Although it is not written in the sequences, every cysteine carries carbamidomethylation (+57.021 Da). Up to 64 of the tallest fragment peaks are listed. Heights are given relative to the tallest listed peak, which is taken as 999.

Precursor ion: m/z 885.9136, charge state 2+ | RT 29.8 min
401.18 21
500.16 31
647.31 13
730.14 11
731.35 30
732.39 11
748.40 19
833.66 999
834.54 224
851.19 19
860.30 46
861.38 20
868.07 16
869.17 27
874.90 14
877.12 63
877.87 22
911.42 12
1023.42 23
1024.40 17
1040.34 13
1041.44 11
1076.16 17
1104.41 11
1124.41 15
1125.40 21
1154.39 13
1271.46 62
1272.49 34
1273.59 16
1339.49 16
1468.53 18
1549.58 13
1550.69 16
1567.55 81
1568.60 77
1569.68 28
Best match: DVDAVFTYENGQEVGK (confidence 0.99)
Mods: none; Calculated mass: 1769.8108 Da; Backbone bonds with an ion: 9 of 15; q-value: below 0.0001; Measured neutral mass: 1769.813 Da; Order not shown by the fragments: D1-A4, F6-T7, G11-Q12, G15-K16
Explained peaks: 731.35 (y7), 860.30 (y8), 1023.42 (y9), 1271.46 (y11), 401.18 (b4), 500.16 (b5), 1040.34 (b9), 1154.39 (b10), 1339.49 (b12), 1468.53 (b13), 1567.55 (b14), 1549.58 (b14-H2O), 732.39 (y7 M+1), 861.38 (y8 M+1), 1024.40 (y9 M+1), 1041.44 (b9 M+1), 1272.49 (y11 M+1), 1568.60 (b14 M+1)

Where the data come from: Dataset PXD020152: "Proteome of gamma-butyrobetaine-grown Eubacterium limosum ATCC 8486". Sample from Eubacterium limosum. Cells lysed (RIPA, urea/thiourea), TCA precipitated, reduced, alkylated, trypsin digested; online 2D LC (high-pH C18 in 8 fractions, then low-pH C18) on Orbitrap Fusion, data-dependent MS/MS. The sample: strain: ATCC 8486; genome: CP019962.1; material: cells; treatment: gamma-butyrobetaine as growth substrate; dose: 50 mM; medium: defined anaerobic low salt medium. Proteolytic enzyme: trypsin. Spectra were acquired on Orbitrap Fusion. Fragments were measured at unit resolution, so match them within 0.5 m/z.